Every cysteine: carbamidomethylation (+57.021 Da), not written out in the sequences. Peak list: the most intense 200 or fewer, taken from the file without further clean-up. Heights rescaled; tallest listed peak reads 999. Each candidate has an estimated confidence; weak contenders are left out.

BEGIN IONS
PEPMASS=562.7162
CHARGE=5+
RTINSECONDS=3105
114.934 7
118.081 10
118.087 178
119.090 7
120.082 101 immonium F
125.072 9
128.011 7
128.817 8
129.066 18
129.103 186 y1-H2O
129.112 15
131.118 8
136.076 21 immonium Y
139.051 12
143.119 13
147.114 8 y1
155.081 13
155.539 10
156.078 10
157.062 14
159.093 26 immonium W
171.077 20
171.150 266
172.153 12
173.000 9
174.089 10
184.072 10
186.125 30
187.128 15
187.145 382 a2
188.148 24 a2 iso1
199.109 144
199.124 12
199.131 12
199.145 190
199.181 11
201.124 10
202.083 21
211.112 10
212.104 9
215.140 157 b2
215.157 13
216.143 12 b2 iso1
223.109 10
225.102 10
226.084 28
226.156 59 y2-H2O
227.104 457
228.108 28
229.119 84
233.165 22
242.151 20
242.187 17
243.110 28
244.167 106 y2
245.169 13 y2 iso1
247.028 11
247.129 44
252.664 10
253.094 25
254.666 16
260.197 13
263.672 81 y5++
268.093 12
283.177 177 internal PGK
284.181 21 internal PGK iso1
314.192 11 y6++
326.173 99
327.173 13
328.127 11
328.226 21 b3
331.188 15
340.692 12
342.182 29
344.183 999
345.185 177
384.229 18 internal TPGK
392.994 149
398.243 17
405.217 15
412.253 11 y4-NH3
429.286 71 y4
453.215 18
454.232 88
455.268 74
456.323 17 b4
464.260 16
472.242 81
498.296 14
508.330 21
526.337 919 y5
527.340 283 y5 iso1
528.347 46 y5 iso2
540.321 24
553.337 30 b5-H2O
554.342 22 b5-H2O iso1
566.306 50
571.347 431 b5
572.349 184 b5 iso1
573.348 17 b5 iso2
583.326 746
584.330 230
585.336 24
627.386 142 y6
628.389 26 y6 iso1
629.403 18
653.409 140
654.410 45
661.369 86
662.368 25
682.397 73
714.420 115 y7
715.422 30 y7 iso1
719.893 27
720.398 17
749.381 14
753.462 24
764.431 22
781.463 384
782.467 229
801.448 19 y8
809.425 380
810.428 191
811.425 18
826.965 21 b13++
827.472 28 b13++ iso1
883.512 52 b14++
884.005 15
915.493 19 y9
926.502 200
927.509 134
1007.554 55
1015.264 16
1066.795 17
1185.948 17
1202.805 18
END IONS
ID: TLLKDWKTRLSYFLQNSSTPGKPK picked at isotope +1 (confidence 90%)
PTMs: none | Formula: C129H206N34O36 | Bond coverage: 14 of 23 | Protein match: Regulator of G-protein signaling 2 (RGS2, P41220) | Protein's organism: Homo sapiens | Stretches of unproven order: T1-L2, W6-F13, G21-K22

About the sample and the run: Source organism: Homo sapiens. Cleavage enzyme: trypsin. MS2 fragmentation method: HCD.